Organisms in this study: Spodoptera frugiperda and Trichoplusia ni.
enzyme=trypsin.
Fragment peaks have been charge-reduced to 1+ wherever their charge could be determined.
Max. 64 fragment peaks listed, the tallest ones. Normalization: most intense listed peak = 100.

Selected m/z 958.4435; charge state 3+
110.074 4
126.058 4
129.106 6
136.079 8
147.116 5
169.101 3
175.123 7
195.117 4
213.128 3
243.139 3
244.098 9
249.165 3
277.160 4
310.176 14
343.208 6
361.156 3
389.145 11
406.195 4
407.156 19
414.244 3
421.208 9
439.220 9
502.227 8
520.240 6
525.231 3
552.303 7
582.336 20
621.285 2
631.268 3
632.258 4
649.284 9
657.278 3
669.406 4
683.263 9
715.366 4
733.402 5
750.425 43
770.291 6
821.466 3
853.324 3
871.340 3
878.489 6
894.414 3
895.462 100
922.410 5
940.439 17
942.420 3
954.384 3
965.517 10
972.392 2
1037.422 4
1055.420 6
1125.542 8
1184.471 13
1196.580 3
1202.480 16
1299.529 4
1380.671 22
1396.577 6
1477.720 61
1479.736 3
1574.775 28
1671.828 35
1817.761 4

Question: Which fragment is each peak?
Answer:
- y16, 1477.72
- y8, 750.43
- y18, 1671.83
- y17, 1574.78
- y15, 1380.67
- y6, 582.34
- b11, 1202.48
- b11-H2O, 1184.47
- y11, 965.52
- b6, 683.26
- int EPPP, 421.21
- y12, 1125.54
- y10, 878.49
- b13, 1396.58
- y3, 343.21
- b7, 770.29
- b10-H2O, 1055.42
- y8-NH3, 733.40
- b12, 1299.53
- b9-H2O, 954.38
- y13, 1196.58
- b8, 871.34
- y9, 821.47
- y4, 414.24
- b8-H2O, 853.32
- b9, 972.39

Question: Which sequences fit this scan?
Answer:
1) DDSEVHSTTTEPPPPSAC(+57.02)SGAPAPAAPAR (confidence 0.90)

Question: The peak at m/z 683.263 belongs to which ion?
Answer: The identity of the m/z 683.263 peak is b6: the first 6 residues (DDSEVH), charge 1+.

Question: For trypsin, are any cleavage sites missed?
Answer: None were missed.